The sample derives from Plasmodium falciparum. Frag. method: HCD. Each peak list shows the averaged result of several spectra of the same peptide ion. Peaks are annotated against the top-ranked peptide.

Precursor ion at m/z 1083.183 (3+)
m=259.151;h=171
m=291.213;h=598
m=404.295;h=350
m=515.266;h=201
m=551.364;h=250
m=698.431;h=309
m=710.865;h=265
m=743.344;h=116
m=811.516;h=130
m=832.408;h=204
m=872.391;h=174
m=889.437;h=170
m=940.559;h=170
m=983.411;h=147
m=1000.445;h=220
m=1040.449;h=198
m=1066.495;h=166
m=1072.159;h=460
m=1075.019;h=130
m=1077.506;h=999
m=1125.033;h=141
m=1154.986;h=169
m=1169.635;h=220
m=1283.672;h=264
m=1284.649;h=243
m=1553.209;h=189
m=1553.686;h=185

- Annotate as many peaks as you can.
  {"precursor-NH3³⁺": 1077.506, "y1": 291.213, "y2": 404.295, "y4": 698.431, "y10²⁺": 710.865, "y9": 1283.672, "y3": 551.364, "y8": 1169.635, "b7": 1000.445, "b3": 515.266, "b6": 872.391, "b1": 259.151, "y6": 940.559, "b7-NH3": 983.411, "y5": 811.516, "b5": 743.344}

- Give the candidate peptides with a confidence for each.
  * [iTRAQ4plex]-NQQNNEQTNQQNNQHNNDEIFFLK[iTRAQ4plex], 99%

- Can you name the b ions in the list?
  b1, b3, b5, b6 and b7.

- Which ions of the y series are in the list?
  y1, y2, y3, y4, y5, y6, y8, y9 and y10.